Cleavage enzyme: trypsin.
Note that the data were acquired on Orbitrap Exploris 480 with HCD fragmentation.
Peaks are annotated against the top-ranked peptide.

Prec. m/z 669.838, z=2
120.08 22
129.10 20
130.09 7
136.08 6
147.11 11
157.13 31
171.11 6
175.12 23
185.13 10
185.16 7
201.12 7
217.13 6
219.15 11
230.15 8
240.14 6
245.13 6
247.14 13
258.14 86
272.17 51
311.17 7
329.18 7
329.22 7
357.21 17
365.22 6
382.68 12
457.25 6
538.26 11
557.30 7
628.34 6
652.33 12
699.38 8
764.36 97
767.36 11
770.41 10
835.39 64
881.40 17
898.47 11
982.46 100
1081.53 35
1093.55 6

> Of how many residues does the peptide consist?
It has 12 residues.

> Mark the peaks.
[(120.08, "imm(F)"), (136.08, "imm(Y)"), (175.12, "y1"), (219.15, "int VF-CO"), (230.15, "a3"), (240.14, "b3-H2O"), (247.14, "int VF"), (258.14, "b3"), (329.22, "a4"), (357.21, "b4"), (382.68, "y6 2+"), (538.26, "y4"), (764.36, "y6"), (835.39, "y7"), (982.46, "y8"), (1081.53, "y9")]

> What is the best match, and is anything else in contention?
SGIVFAPEYAER (very high, 99%)
Probable second peptide in the scan: GLSALQAAGIADPR (2+, m/z 670.37): b2 171.11, y2 272.17, b4 329.18, y6 628.34, y7 699.38, y8 770.41, y9 898.47